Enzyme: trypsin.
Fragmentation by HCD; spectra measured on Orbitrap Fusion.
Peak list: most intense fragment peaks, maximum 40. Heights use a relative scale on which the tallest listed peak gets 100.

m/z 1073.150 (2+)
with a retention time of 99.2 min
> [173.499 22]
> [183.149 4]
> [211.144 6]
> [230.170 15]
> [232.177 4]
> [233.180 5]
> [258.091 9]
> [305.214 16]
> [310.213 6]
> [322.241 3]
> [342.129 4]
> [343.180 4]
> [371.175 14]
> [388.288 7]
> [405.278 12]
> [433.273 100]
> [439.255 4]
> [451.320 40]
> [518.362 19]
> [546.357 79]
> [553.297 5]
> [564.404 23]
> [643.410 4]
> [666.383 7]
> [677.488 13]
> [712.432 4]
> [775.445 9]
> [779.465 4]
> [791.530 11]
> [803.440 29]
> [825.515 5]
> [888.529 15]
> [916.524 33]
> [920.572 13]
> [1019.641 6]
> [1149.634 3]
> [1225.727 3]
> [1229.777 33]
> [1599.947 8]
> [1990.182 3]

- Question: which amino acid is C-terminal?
  Lysine (K).

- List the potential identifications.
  {"(tmtpro)-QLPC(cam)IPLVENLLK(tmtpro)": "99%"}

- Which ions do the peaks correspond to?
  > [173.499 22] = ?
> [183.149 4] = int. LP-CO
> [211.144 6] = int. LP
> [230.170 15] = ?
> [232.177 4] = ?
> [233.180 5] = ?
> [258.091 9] = int. PC(cam)
> [305.214 16] = cleaved tag
> [310.213 6] = int. PLV
> [322.241 3] = ?
> [342.129 4] = ?
> [343.180 4] = ?
> [371.175 14] = int. LPC(cam)
> [388.288 7] = ?
> [405.278 12] = a1
> [433.273 100] = b1
> [439.255 4] = int. PLVE
> [451.320 40] = y1
> [518.362 19] = a2
> [546.357 79] = b2
> [553.297 5] = int. PLVEN
> [564.404 23] = y2
> [643.410 4] = b3
> [666.383 7] = int. PLVENL
> [677.488 13] = y3
> [712.432 4] = ?
> [775.445 9] = a4
> [779.465 4] = ?
> [791.530 11] = y4
> [803.440 29] = b4
> [825.515 5] = ?
> [888.529 15] = a5
> [916.524 33] = b5
> [920.572 13] = y5
> [1019.641 6] = y6
> [1149.634 3] = ?
> [1225.727 3] = b8
> [1229.777 33] = y8
> [1599.947 8] = y11
> [1990.182 3] = ?

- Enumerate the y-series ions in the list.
  y1, y2, y3, y4, y5, y6, y8 and y11.

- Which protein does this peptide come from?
  Calmodulin-regulated spectrin-associated protein 2 (Camsap2, D4AEC2), residues 238 to 250.